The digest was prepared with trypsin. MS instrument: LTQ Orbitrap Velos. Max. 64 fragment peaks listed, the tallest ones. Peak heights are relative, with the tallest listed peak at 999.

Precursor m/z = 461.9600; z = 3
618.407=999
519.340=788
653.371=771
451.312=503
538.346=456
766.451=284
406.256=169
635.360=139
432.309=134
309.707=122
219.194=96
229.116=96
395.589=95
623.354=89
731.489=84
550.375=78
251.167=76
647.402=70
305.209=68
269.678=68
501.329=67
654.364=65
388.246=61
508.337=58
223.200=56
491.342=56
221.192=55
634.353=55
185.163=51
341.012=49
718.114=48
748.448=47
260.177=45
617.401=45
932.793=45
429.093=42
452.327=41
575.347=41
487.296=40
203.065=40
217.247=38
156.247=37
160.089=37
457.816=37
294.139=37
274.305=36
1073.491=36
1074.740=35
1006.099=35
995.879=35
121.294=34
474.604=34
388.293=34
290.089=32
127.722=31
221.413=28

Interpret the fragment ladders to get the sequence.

Precursor: m/z 461.9600; charge: 3+; neutral mass: 1382.858 Da.

From the C-terminus, the y series, with water plus one proton (19.018) as its origin:
y1 451.312: +432.294 = K(+304.21)
y2 538.346: +87.034 = S
y3 653.371: +115.025 = D
y4 766.451: +113.080 = L/I
End of the y ladder to MH+: 617.41 = a gap, left open

b ladder, starting at 1.007 for a proton, read from the N-terminus:
b1 406.256: +405.249 = T with the terminal +304.21
b2 519.340: +113.084 = L/I
b3 618.407: +99.067 = V
b4 731.489: +113.082 = L/I
Last b -> MH+ - H2O (whole peptide): 634.37 = a gap, left open

The matched peptide reads [+304.2054]-TIVIDSK[+304.2054] and has a calculated mass of 1382.859 Da. The steps do not tell L from I, so the letters chosen there are not shown by the ladders.

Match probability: 99%
Peak annotations: 618.41 -> b3, 519.34 -> b2, 653.37 -> y3, 451.31 -> y1, 538.35 -> y2, 766.45 -> y4, 406.26 -> b1, 635.36 -> y3-H2O, 229.12 -> internal ID, 731.49 -> b4, 305.21 -> tag ion, 269.68 -> y2++, 501.33 -> b2-H2O, 491.34 -> a2, 748.45 -> y4-H2O, 203.07 -> internal DS